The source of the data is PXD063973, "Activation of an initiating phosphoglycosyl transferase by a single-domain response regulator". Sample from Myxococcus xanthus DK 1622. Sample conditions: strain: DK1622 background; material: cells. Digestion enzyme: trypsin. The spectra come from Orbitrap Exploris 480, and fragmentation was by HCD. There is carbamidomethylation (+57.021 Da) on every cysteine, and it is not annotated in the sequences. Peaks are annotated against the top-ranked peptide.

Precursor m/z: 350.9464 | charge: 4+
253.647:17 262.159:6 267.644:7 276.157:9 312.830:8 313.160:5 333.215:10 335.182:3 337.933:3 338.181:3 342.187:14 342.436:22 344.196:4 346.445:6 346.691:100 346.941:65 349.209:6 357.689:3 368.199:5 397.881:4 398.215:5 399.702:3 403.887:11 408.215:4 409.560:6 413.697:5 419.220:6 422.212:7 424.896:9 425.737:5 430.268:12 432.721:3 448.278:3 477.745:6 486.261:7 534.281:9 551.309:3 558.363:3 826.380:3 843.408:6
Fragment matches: y3 +SVK at 333.22, y4 +P at 430.27, y5 +K at 558.36, y7²⁺ +YE at 425.74, y10³⁺ +REH at 424.90, b4 at 551.31, b4²⁺ at 276.16, b5²⁺ +Y at 357.69, b6 +E at 843.41, b6²⁺ at 422.21, b7²⁺ +K at 486.26, b4-NH3 at 534.28, b4-NH3²⁺ at 267.64, b6-NH3 at 826.38, b6-NH3²⁺ at 413.70, b7-NH3²⁺ at 477.75, precursor-H2O⁴⁺ at 346.45, precursor-NH3⁴⁺ at 346.69, precursor-NH3⁴⁺+i at 346.94
Best candidate: KREHYEKPSVK [high, 99%]
Mods: none
Molecular formula: C62H101N19O18
Calculated monoisotopic mass: 1399.7572 Da
Precursor error: -0.5 ppm
Bond coverage: 6 of 10
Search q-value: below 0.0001
Organism: Myxococcus xanthus